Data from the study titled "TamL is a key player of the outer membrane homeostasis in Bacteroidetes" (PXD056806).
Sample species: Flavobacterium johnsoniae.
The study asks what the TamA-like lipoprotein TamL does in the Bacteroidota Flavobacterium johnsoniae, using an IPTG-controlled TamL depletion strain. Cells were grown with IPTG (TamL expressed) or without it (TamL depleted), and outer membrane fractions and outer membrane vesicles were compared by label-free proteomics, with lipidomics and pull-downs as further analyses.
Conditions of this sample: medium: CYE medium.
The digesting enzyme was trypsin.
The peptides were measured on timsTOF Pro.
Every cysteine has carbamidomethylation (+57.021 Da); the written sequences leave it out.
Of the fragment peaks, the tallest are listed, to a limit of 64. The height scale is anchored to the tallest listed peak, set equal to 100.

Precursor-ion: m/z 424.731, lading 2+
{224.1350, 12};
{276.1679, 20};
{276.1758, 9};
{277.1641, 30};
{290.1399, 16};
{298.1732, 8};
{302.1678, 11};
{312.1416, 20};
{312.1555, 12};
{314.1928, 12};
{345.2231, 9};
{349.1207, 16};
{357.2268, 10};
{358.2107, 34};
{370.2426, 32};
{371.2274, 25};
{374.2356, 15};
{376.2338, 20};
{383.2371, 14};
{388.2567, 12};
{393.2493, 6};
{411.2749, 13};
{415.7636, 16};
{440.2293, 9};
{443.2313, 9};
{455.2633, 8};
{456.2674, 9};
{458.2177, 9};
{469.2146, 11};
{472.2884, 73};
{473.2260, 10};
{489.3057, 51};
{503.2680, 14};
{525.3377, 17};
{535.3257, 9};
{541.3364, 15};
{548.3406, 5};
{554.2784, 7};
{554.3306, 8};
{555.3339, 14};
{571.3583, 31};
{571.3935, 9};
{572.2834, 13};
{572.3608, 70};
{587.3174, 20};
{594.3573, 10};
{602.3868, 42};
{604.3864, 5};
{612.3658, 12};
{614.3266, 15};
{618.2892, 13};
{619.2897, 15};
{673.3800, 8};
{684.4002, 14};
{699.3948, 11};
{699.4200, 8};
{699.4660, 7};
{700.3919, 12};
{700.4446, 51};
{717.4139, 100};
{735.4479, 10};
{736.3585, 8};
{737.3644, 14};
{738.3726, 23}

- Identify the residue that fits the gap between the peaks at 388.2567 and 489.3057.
  It works out to 101.0490, which fits threonine (T) (residue mass 101.0477).

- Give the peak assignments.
  m/z 388.2567: y3 +QLK
m/z 489.3057: y4 +T
m/z 602.3868: y5 +L
m/z 717.4139: y6 +D
m/z 370.2426: y3-H2O
m/z 371.2274: y3-NH3
m/z 699.3948: y6-H2O
m/z 700.3919: y6-NH3

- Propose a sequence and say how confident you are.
  MDLTQLK
Estimated probability: 98%

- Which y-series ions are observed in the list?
  y3, y4, y5 and y6.